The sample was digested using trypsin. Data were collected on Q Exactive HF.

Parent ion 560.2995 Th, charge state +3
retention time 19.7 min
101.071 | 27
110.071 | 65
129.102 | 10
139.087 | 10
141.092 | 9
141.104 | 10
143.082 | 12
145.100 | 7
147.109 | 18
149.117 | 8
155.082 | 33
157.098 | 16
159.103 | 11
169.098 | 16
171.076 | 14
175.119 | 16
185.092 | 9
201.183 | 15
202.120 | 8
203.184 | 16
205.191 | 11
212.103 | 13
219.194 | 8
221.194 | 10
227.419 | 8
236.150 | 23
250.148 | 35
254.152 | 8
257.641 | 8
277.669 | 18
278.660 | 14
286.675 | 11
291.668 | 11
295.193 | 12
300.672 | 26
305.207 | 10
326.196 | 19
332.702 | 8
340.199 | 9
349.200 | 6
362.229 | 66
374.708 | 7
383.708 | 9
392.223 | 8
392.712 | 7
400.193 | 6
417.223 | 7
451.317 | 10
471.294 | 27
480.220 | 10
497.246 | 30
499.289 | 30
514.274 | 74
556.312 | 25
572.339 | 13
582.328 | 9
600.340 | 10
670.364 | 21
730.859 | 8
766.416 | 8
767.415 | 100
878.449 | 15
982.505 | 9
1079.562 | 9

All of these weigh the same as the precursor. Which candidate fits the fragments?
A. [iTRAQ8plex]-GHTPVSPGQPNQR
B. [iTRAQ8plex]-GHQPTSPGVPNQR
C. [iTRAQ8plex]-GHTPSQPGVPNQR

C - [iTRAQ8plex]-GHTPSQPGVPNQR. b and y ions that find a matching peak: 12 for A, 9 for B and 15 for C.

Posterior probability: 0.99
Fragment ions: Imm-Q 101.071; Imm-H 110.071; internal-GV-CO 129.102; internal-PG 155.082; internal-GV 157.098; y(1) 175.119; internal-PS 185.092; internal-PN 212.103; b(2)++ 250.148; internal-PGV 254.152; y(4)++ 257.641; b(3)-H2O++ 291.668; b(3)++ 300.672; b(4)-H2O++ 340.199; b(4)++ 349.200; b(1) 362.229; b(5)-H2O++ 383.708; b(5)++ 392.712; y(3)-NH3 400.193; y(3) 417.223; a(2) 471.294; y(4)-NH3 497.246; b(2) 499.289; y(4) 514.274; a(3) 572.339; b(3)-H2O 582.328; b(3) 600.340; y(6) 670.364; b(5)-H2O 766.416; y(7) 767.415; y(8)-NH3 878.449; y(9) 982.505; y(10) 1079.562